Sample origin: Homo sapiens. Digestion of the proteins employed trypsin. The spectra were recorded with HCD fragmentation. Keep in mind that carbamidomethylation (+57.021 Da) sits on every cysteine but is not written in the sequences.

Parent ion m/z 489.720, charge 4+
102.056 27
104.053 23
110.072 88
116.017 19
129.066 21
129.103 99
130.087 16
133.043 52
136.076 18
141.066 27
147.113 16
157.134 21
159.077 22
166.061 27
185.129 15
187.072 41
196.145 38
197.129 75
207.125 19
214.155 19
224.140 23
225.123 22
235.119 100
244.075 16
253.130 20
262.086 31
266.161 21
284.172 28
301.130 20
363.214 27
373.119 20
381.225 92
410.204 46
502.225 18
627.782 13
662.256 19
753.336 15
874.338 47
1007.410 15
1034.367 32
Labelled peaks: y1 at 147.113, y2 at 284.172, y3 at 381.225, y6 at 753.336, y10²⁺ at 627.782, y1-H2O at 129.103, y1-NH3 at 130.087, y2-H2O at 266.161, y3-H2O at 363.214, b2-H2O at 224.140, b2-NH3 at 225.123, b4-H2O at 410.204, a2 at 214.155, DPC internal at 373.119, TERD internal at 502.225, imm(E) at 102.056, imm(H) at 110.072, imm(C(cam)) at 133.043
Peptide call: QLGELCTERDPCDPHK via the M+1 peak
How sure: 0.70
Not ruled out: Q[Deamidated]LGELCTERDPCDPHK (0.20)
Deamidation and a 13C precursor both add about 1 Da.
From protein: CCN family member 2 (CCN2, P29279)
Protein positions: 63-78
Protein's organism: Homo sapiens